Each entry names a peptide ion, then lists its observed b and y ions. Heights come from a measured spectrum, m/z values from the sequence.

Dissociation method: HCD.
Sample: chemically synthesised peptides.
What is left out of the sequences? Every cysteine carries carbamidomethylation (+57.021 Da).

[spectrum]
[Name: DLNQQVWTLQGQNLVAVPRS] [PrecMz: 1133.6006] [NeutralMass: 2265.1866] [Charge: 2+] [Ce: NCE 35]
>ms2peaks
	mz 229.118 intensity 0.070 <b2>
	mz 262.151 intensity 0.020 <y2>
	mz 343.161 intensity 0.080 <b3>
	mz 359.204 intensity 1.000 <y3>
	mz 458.272 intensity 0.250 <y4>
	mz 471.220 intensity 0.140 <b4>
	mz 529.309 intensity 0.350 <y5>
	mz 599.278 intensity 0.150 <b5>
	mz 628.378 intensity 0.120 <y6>
	mz 698.347 intensity 0.110 <b6>
	mz 741.462 intensity 0.040 <y7>
	mz 855.505 intensity 0.060 <y8>
	mz 884.426 intensity 0.030 <b7>
	mz 983.563 intensity 0.020 <y9>
	mz 985.474 intensity 0.020 <b8>
	mz 1040.585 intensity 0.180 <y10>
	mz 1098.558 intensity 0.010 <b9>
	mz 1168.643 intensity 0.140 <y11>
	mz 1281.727 intensity 0.080 <y12>
	mz 1382.775 intensity 0.070 <y13>
	mz 1568.854 intensity 0.010 <y14>

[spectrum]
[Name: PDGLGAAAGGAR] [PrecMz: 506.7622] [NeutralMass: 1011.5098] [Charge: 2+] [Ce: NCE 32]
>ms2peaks
	mz 175.119 intensity 0.170 <y1>
	mz 213.087 intensity 0.270 <b2>
	mz 270.108 intensity 0.420 <b3>
	mz 360.199 intensity 0.090 <y4>
	mz 383.193 intensity 0.070 <b4>
	mz 431.236 intensity 0.130 <y5>
	mz 502.273 intensity 0.240 <y6>
	mz 573.310 intensity 0.180 <y7>
	mz 630.332 intensity 1.000 <y8>
	mz 743.416 intensity 0.090 <y9>
	mz 800.437 intensity 0.440 <y10>
	mz 915.464 intensity 0.480 <y11>

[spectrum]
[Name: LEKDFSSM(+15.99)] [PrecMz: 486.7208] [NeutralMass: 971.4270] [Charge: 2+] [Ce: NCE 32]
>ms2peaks
	mz 166.053 intensity 1.000 <y1>
	mz 243.134 intensity 0.130 <b2>
	mz 253.085 intensity 0.320 <y2>
	mz 340.117 intensity 0.060 <y3>
	mz 371.229 intensity 0.020 <b3>
	mz 486.256 intensity 0.200 <b4>
	mz 487.186 intensity 0.040 <y4>
	mz 602.213 intensity 0.020 <y5>
	mz 633.324 intensity 0.050 <b5>
	mz 720.356 intensity 0.070 <b6>
	mz 730.308 intensity 0.340 <y6>
	mz 807.388 intensity 0.050 <b7>
	mz 859.350 intensity 0.240 <y7>

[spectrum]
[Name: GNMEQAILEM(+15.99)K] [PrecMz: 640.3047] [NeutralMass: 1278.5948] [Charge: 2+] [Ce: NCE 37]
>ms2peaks
	mz 147.113 intensity 0.160 <y1>
	mz 172.072 intensity 1.000 <b2>
	mz 294.148 intensity 0.690 <y2>
	mz 303.112 intensity 0.190 <b3>
	mz 423.191 intensity 0.200 <y3>
	mz 432.155 intensity 0.080 <b4>
	mz 536.275 intensity 0.470 <y4>
	mz 631.250 intensity 0.020 <b6>
	mz 649.359 intensity 0.250 <y5>
	mz 720.396 intensity 0.280 <y6>
	mz 848.455 intensity 0.090 <y7>
	mz 977.497 intensity 0.080 <y8>
	mz 1108.538 intensity 0.030 <y9>

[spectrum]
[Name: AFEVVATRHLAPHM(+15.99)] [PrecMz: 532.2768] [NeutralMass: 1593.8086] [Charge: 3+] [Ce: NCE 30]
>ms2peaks
	mz 166.053 intensity 0.120 <y1>
	mz 219.113 intensity 0.580 <b2>
	mz 303.112 intensity 0.130 <y2>
	mz 348.155 intensity 0.290 <b3>
	mz 400.165 intensity 0.470 <y3>
	mz 439.227 intensity 0.040 <y7(2+)>
	mz 447.224 intensity 0.080 <b4>
	mz 471.202 intensity 0.100 <y4>
	mz 489.751 intensity 0.050 <y8(2+)>
	mz 506.272 intensity 0.050 <b9(2+)>
	mz 525.269 intensity 0.280 <y9(2+)>
	mz 574.803 intensity 0.640 <y10(2+)>
	mz 624.338 intensity 0.620 <y11(2+)>
	mz 688.859 intensity 1.000 <y12(2+)>
	mz 715.389 intensity 0.030 <b13(2+)>
	mz 721.345 intensity 0.030 <y6>
	mz 762.393 intensity 0.120 <y13(2+)>
	mz 1124.621 intensity 0.030 <b10>
	mz 1148.599 intensity 0.030 <y10>

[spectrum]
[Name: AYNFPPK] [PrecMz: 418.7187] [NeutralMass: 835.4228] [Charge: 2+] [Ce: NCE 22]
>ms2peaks
	mz 147.113 intensity 0.050 <y1>
	mz 235.108 intensity 0.310 <b2>
	mz 244.166 intensity 0.100 <y2>
	mz 301.668 intensity 0.020 <y5(2+)>
	mz 341.218 intensity 0.520 <y3>
	mz 349.151 intensity 0.140 <b3>
	mz 383.200 intensity 0.090 <y6(2+)>
	mz 488.287 intensity 0.210 <y4>
	mz 593.272 intensity 0.020 <b5>
	mz 602.330 intensity 1.000 <y5>
	mz 690.325 intensity 0.010 <b6>
	mz 765.393 intensity 0.160 <y6>

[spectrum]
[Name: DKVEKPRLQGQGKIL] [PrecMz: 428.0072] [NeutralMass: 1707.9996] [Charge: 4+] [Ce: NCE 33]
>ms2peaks
	mz 132.102 intensity 1.000 <y1>
	mz 215.655 intensity 0.020 <y4(2+)>
	mz 236.624 intensity 0.010 <b4(2+)>
	mz 244.129 intensity 0.730 <b2>
	mz 245.186 intensity 0.470 <y2>
	mz 279.684 intensity 0.030 <y5(2+)>
	mz 300.671 intensity 0.030 <b5(2+)>
	mz 308.195 intensity 0.010 <y6(2+)>
	mz 322.863 intensity 0.050 <b8(3+)>
	mz 343.198 intensity 0.550 <b3>
	mz 349.198 intensity 0.010 <b6(2+)>
	mz 365.549 intensity 0.040 <b9(3+)>
	mz 370.565 intensity 0.060 <y10(3+)>
	mz 373.281 intensity 0.070 <y3>
	mz 384.556 intensity 0.160 <b10(3+)>
	mz 413.263 intensity 0.040 <y11(3+)>
	mz 427.248 intensity 0.130 <b7(2+)>
	mz 428.766 intensity 0.030 <y8(2+)>
	mz 430.302 intensity 0.490 <y4>
	mz 456.277 intensity 0.030 <y12(3+)>
	mz 472.240 intensity 0.270 <b4>
	mz 483.790 intensity 0.070 <b8(2+)>
	mz 488.948 intensity 0.050 <b13(3+)>
	mz 489.300 intensity 0.140 <y13(3+)>
	mz 506.817 intensity 0.030 <y9(2+)>
	mz 526.642 intensity 0.070 <b14(3+)>
	mz 547.819 intensity 0.150 <b9(2+)>
	mz 555.343 intensity 0.410 <y10(2+)>
	mz 558.361 intensity 0.020 <y5>
	mz 576.330 intensity 0.230 <b10(2+)>
	mz 600.335 intensity 0.060 <b5>
	mz 615.382 intensity 0.040 <y6>
	mz 619.391 intensity 0.050 <y11(2+)>
	mz 640.359 intensity 0.090 <b11(2+)>
	mz 668.870 intensity 0.150 <b12(2+)>
	mz 683.912 intensity 0.030 <y12(2+)>
	mz 732.918 intensity 0.120 <b13(2+)>
	mz 1094.632 intensity 0.010 <b9>